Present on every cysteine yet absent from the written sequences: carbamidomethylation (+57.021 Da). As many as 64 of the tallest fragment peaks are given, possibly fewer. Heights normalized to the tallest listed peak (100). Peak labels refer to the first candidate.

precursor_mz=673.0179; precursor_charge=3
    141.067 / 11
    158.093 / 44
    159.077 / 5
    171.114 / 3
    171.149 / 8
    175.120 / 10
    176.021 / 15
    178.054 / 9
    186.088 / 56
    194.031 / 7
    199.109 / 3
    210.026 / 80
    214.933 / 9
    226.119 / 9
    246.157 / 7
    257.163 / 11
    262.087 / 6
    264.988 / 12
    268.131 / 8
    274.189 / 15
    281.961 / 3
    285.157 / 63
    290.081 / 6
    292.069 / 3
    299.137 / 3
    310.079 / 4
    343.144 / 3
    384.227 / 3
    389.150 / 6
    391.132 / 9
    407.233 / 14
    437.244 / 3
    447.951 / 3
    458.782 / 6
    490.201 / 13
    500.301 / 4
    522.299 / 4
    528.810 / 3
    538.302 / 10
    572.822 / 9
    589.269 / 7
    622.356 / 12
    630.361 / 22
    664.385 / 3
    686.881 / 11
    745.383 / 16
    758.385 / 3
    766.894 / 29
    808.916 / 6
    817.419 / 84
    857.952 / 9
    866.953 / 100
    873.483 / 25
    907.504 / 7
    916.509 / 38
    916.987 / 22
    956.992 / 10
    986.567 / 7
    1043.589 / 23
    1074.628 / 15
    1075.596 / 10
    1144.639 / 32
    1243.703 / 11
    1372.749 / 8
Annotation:
175.120 → y1
274.189 → y2
630.361 → y6
745.383 → y7
873.483 → y8
437.244 → y8 2+
986.567 → y9
1043.589 → y10
522.299 → y10 2+
1144.639 → y11
572.822 → y11 2+
1243.703 → y12
622.356 → y12 2+
1372.749 → y13
686.881 → y13 2+
766.894 → y14 2+
817.419 → y15 2+
866.953 → y16 2+
186.088 → b2
285.157 → b3
384.227 → b4
758.385 → y14-NH3 2+
857.952 → y16-H2O 2+
268.131 → b3-NH3
158.093 → a2
257.163 → a3
141.067 → int. TG-H2O
159.077 → int. TG
171.114 → int. AV
262.087 → int. TC
290.081 → int. CE
389.150 → int. CEV
391.132 → int. TCE
490.201 → int. VTCE
Interpretation: NAVVTCEVTGIKDGGLEVR (0.99)
Theoretical neutral mass: 2016.0310 Da; Mass error: +0.4 ppm; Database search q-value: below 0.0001; Measured neutral mass: 2016.032 Da; Stretches of unproven order: N1-A2, G14-E17

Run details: Enzyme used for proteolysis: trypsin. Analysis was carried out on Q Exactive.